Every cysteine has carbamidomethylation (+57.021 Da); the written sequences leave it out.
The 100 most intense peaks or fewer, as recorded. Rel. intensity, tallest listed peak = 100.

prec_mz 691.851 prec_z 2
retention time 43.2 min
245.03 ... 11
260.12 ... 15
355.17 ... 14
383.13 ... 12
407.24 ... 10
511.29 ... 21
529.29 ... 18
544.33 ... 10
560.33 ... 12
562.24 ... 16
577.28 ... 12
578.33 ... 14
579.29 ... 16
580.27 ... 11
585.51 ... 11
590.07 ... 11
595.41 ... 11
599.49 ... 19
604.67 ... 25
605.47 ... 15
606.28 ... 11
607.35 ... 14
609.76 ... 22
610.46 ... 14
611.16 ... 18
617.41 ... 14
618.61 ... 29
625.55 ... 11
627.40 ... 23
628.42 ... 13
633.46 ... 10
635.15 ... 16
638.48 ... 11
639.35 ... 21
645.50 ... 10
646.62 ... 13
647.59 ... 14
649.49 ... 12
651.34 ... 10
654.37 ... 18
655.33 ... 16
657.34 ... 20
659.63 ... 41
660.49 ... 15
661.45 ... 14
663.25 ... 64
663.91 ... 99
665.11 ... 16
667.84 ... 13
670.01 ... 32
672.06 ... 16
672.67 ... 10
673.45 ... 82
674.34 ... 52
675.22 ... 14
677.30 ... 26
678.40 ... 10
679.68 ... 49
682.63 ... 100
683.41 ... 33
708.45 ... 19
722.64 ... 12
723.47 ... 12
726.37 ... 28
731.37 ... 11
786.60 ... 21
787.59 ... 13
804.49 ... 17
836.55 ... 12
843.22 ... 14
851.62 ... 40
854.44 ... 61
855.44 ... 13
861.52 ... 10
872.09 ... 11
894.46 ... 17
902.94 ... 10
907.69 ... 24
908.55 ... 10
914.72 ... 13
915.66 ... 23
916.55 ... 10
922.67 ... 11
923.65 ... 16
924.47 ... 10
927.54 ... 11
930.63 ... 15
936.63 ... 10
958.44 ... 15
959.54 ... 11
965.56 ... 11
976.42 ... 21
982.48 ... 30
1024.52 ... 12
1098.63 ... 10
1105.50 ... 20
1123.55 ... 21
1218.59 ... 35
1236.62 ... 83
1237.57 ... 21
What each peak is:
* 407.24 = y_3 +FLQ
* 579.29 = y_5 +GD
* 726.37 = y_6 +F
* 854.44 = y_7 +K
* 982.48 = y_8 +Q
* 529.29 = b_5
* 657.34 = b_6 +K
* 804.49 = b_7 +F
* 861.52 = b_8 +G
* 976.42 = b_9 +D
* 1123.55 = b_10 +F
* 1236.62 = b_11 +L
* 383.13 = b_4-H2O
* 511.29 = b_5-H2O
* 639.35 = b_6-H2O
* 958.44 = b_9-H2O
* 1105.50 = b_10-H2O
* 1218.59 = b_11-H2O
* 260.12 = y_2 or a_3
* 562.24 = y_5-NH3 or b_10 2+
* 682.63 = p-H2O 2+
* 855.44 = y_7 isotope
* 959.54 = b_9-H2O isotope
* 1237.57 = b_11 isotope
What it could be:
  EGTLQKFGDFLQ (99%)
Molecular formula: C63H95N15O20 | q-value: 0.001 | Neutral mass: 1381.687 Da | Residues whose order the peaks leave open: E1-L4

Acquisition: Recorded for this sample: run type: standard; material: synthetic tryptic peptide pool. Fragmentation was carried out by CID, with Orbitrap Fusion ETD as the instrument. MS2 resolution: low (0.5 m/z tolerance). These are synthetic peptides, not a digest.